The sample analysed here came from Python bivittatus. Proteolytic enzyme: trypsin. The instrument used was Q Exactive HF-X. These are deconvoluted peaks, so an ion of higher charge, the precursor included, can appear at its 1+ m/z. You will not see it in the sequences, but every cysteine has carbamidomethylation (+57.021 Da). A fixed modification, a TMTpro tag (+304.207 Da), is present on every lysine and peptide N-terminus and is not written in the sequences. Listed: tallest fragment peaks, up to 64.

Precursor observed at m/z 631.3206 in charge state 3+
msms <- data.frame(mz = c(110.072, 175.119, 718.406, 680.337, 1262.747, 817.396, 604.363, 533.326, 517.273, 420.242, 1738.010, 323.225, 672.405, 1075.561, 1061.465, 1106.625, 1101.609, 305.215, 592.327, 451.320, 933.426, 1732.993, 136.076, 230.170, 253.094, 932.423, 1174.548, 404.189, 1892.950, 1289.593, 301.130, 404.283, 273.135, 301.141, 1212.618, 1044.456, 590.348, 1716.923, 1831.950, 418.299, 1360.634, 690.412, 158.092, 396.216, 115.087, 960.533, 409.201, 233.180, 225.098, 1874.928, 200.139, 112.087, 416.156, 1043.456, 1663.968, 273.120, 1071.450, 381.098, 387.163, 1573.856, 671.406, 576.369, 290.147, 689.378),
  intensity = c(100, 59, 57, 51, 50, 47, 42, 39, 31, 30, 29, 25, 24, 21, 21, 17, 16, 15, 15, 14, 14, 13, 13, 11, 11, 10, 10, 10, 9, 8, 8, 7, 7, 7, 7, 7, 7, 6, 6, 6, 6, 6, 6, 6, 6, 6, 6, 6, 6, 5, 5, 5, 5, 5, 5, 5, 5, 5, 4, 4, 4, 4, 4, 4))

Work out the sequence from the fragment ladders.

Neutral precursor mass: 1890.940 Da, from m/z 631.3206 at charge 3+.

y ions, from the C-terminus, starting at water plus a proton (19.018):
y1 175.119: +156.101 = R
y2 290.147: +115.028 = D
y3 404.189: +114.042 = N
y4 517.273: +113.084 = L/I
y5 680.337: +163.064 = Y
y6 817.396: +137.059 = H
y7 932.423: +115.027 = D
y8 1061.465: +129.042 = E
y9 1174.548: +113.083 = L/I
Subtracting the last y ion from MH+: 717.40 = a gap (residues unknown)

The b-ion series, read from the N-terminus, with a start of 1.007 (one proton):
b1 420.242: +419.235 = D with the terminal +304.21
b2 533.326: +113.084 = L/I
b3 604.363: +71.037 = A
b4 718.406: +114.043 = N
b6 960.533: +242.127 = a mass that would fit E + L/I
b7 1075.561: +115.028 = D
b8 1212.618: +137.057 = H

The peptide assignment is DLANLEDHYLNDR, for which the calculated mass is 1890.940 Da. Note that the steps do not separate L from I.

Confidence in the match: 99%
Peak assignments:
imm. H	110.072
imm. R-17	112.087
imm. Y	136.076
y1-17	158.092
y1	175.119
int. DH-28	225.098
int. DH	253.094
y2-17	273.120
int. HY-28	273.135
y2	290.147
int. HY	301.130
cleaved tag	305.215
y3-17	387.163
y3	404.189
y6(2+)	409.201
int. DHY	416.156
b1	420.242
y4	517.273
b2	533.326
a3	576.369
b3	604.363
y5	680.337
a4	690.412
b4	718.406
y6	817.396
y7	932.423
b6	960.533
y8-18	1043.456
y8	1061.465
b7	1075.561
y9	1174.548
b8	1212.618